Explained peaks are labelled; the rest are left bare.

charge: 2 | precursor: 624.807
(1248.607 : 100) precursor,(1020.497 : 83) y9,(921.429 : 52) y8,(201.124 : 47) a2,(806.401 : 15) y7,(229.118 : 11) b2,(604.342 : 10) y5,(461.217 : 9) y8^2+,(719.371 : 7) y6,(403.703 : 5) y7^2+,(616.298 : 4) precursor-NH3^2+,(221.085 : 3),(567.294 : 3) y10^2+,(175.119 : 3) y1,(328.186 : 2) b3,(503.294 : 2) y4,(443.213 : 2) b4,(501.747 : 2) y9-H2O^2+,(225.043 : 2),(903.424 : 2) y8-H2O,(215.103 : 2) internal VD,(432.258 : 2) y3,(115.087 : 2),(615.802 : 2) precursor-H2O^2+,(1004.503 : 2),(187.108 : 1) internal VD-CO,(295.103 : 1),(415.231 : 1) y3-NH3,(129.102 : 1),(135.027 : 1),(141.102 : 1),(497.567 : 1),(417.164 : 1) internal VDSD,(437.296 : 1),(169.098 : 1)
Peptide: DIVDSDTAKER (confident, 99%)
Elemental formula: C50H85N15O22
Intensity explained: 96%
Backbone bonds with an ion: 9 of 10
Source protein: Bridge-like lipid transfer protein family member 1 (BLTP1, Q2LD37)

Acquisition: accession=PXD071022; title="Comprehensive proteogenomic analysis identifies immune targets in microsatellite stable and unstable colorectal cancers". Sample from Homo sapiens. Conditions of this sample: material: primary tumor tissue (colon); clinical group: colorectal adenocarcinoma; extract: HLA class I peptides (W6/32 immunoprecipitation). Undigested sample; no protease applied. The instrument in this experiment was Orbitrap Ascend.